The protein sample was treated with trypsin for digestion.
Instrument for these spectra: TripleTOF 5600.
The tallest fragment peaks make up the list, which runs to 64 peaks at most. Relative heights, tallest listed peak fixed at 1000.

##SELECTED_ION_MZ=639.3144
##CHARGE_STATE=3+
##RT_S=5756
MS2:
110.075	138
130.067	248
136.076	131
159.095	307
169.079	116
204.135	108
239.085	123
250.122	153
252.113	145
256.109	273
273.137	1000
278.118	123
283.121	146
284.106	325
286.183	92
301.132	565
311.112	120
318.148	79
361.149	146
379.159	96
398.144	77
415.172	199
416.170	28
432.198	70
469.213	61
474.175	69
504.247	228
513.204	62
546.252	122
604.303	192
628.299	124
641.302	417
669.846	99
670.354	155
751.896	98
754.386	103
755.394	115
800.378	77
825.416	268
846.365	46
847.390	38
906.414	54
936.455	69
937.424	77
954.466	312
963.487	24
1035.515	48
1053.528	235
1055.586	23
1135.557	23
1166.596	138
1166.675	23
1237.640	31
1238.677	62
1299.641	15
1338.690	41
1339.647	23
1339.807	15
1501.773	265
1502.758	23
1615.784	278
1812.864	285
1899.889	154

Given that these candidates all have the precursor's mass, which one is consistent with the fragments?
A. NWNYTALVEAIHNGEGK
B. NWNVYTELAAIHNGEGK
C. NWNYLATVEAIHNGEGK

Result: A, NWNYTALVEAIHNGEGK.

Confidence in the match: 99%
Fragment matches:
136.076: Imm-Y
159.095: Imm-W
204.135: y2
273.137: a2
283.121: b2-H2O
284.106: b2-NH3
301.132: b2
361.149: internal NYT-H2O
379.159: internal NYT
398.144: b3-NH3
415.172: b3
504.247: y5
641.302: y6
669.846: y13++
754.386: y7
825.416: y8
846.365: b7-NH3
936.455: y9-H2O
937.424: y9-NH3
954.466: y9
1035.515: y10-H2O
1053.528: y10
1166.596: y11
1237.640: y12
1338.690: y13
1501.773: y14
1615.784: y15